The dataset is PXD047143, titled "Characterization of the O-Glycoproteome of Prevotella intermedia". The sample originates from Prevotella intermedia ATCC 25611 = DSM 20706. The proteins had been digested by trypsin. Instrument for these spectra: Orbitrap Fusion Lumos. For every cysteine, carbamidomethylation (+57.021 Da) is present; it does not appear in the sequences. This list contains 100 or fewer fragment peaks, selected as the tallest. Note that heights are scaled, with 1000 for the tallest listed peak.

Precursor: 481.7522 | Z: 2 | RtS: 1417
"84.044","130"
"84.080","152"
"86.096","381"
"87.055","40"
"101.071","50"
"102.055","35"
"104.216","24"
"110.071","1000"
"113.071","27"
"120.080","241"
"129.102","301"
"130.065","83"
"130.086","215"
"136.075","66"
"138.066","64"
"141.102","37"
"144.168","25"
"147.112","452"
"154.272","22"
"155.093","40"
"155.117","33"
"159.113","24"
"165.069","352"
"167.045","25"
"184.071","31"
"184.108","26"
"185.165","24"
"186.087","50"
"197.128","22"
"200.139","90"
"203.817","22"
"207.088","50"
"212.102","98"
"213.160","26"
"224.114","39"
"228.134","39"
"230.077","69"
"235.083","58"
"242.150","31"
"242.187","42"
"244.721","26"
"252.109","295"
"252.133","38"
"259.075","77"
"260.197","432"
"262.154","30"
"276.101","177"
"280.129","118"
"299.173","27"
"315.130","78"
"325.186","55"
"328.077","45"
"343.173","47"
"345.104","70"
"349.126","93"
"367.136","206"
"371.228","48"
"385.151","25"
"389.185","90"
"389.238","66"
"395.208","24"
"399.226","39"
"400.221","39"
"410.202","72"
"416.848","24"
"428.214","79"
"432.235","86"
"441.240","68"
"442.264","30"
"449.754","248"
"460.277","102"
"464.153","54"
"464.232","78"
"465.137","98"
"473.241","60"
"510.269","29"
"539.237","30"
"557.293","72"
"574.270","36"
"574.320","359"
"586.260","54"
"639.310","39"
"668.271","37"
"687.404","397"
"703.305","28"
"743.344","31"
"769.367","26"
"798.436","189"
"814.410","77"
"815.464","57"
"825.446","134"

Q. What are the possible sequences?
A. {"M[+15.9949]QLNAELK": 0.99}

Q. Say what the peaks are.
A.
* 84.044 = imm. E-H2O
* 84.080 = imm. K-NH3
* 86.096 = imm. L/I
* 87.055 = imm. N
* 101.071 = imm. Q
* 102.055 = imm. E
* 129.102 = y1-H2O
* 130.086 = y1-NH3
* 147.112 = y1
* 212.102 = b2-CH4SO
* 242.187 = y2-H2O
* 259.075 = b2-NH3
* 260.197 = y2
* 276.101 = b2
* 299.173 = LNA internal
* 315.130 = NAE internal
* 325.186 = b3-CH4SO
* 371.228 = y3-H2O
* 389.185 = b3
* 389.238 = y3
* 399.226 = y7-H2O++
* 428.214 = LNAE internal
* 442.264 = y4-H2O
* 449.754 = precursor-CH4SO++
* 460.277 = y4
* 473.241 = precursor-NH3++
* 510.269 = b5-CH4SO
* 557.293 = y5-NH3
* 574.270 = b5
* 574.320 = y5
* 639.310 = b6-CH4SO
* 687.404 = y6
* 703.305 = b6
* 798.436 = y7-NH3
* 815.464 = y7

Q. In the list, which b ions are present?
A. b2, b3, b5 and b6.

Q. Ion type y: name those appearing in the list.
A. y1, y2, y3, y4, y5, y6 and y7.

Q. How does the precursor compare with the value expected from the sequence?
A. Expected m/z 481.7524; deviation -0.4 ppm.